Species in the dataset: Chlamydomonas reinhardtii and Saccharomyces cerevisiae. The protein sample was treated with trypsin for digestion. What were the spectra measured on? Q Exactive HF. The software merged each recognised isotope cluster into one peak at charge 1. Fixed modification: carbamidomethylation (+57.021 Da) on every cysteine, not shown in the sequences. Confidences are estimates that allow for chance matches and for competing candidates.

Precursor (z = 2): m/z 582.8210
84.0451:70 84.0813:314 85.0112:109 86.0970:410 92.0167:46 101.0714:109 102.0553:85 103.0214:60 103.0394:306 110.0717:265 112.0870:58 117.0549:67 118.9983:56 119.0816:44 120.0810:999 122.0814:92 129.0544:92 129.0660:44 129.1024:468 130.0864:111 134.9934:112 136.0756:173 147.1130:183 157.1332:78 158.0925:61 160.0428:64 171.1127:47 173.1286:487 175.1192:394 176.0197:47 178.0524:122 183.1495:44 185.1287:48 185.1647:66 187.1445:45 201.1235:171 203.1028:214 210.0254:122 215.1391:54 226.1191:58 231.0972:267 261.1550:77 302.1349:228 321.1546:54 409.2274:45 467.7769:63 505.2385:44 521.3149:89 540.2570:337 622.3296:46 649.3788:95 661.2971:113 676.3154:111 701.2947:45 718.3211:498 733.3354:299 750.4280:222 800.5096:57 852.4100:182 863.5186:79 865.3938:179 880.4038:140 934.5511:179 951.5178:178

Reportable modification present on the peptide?
Modifications to report: none.

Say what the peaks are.
immonium E-H2O = 84.0451 | immonium K-NH3 = 84.0813 | immonium L/I = 86.0970 | immonium Q = 101.0714 | immonium E = 102.0553 | immonium R-NH3 = 112.0870 | immonium F = 120.0810 | y1-H2O = 129.1024 | y1-NH3 = 130.0864 | y1 = 147.1130 | a2 = 203.1028 | b2 = 231.0972 | b3 = 302.1349 | y8²⁺ = 467.7769 | y4 = 521.3149 | y5 = 649.3788 | y6 = 750.4280 | y7 = 863.5186 | y8 = 934.5511

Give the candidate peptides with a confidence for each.
TEALTQAFRK [0.99]

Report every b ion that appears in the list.
b2 and b3.

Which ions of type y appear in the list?
y1, y4, y5, y6, y7 and y8.

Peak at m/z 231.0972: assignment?
The ion at m/z 231.0972 is b2, corresponding to the first 2 residues (TE), charge 1+.

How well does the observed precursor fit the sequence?
Taking 582.8222 as the calculated m/z, the error equals -2.1 ppm.